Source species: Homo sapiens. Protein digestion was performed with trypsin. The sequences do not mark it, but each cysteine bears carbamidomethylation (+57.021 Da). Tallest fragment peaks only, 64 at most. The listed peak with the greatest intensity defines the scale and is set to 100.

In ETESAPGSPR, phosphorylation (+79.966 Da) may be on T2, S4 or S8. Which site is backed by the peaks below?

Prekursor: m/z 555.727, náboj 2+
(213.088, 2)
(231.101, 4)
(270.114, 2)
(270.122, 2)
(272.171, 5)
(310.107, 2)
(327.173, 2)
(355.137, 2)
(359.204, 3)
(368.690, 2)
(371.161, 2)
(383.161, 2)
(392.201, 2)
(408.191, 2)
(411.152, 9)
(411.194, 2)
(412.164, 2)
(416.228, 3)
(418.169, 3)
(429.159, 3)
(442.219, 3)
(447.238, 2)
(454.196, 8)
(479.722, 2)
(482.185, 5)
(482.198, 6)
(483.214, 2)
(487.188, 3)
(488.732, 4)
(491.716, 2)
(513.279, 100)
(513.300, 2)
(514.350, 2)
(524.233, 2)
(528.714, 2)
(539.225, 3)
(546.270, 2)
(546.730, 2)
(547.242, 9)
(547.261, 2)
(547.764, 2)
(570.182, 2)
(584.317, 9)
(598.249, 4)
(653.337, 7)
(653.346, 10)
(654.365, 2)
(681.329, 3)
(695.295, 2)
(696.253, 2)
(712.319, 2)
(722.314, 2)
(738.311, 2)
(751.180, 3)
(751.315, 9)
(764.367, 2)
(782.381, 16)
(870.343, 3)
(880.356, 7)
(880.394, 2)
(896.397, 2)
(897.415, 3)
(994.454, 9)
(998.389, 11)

Putting the modification on S4 matches b2 at 231.101, y7 at 751.315 and y8 at 880.356; putting it on T2 does not. A modification at S4 accounts for y4 at 416.228, y5 at 513.279 and y6 at 584.317, whereas one at S8 does not. The modification sits at S4, so the peptide is ETES[Phospho]APGSPR.

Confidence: 0.99
Identified fragments: 272.17 y2, 359.20 y3, 416.23 y4, 513.28 y5, 584.32 y6, 751.32 y7, 880.36 y8, 231.10 b2, 653.34 y7-98, 327.17 y7-98^2, 782.38 y8-98, 442.22 y9-98^2, 482.20 y9-18^2, 213.09 b2-18, 429.16 b4-98, 546.73 parent-18^2